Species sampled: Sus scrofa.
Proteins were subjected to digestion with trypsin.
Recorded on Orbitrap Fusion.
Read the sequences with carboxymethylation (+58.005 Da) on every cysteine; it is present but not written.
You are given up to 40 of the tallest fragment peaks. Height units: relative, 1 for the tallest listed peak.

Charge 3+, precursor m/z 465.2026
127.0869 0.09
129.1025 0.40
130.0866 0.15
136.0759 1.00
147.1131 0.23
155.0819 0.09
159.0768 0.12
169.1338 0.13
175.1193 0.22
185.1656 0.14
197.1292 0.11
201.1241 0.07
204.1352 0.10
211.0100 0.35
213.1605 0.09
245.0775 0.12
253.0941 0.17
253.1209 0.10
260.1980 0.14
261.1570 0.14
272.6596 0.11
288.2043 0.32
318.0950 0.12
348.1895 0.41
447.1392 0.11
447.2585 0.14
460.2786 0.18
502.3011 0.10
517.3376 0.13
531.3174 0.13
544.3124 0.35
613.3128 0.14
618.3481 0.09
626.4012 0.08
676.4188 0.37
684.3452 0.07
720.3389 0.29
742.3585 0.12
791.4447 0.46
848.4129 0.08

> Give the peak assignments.
* 147.1131 = y1 +K
* 260.1980 = y2 +L
* 460.2786 = y4 +AE
* 531.3174 = y5 +A
* 618.3481 = y6 +S
* 848.4129 = y8 +DD
* 318.0950 = b3 +SDD
* 447.1392 = b4 +E
* 129.1025 = y1-H2O
* 130.0866 = y1-NH3

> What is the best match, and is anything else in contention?
SDDEVDDSAAELK (confidence 99%)
Probably mixed in: YKVEYYPVSGGK [z=3] - y2 204.1352, y3 261.1570, y4 348.1895, y5 447.2585, y6 544.3124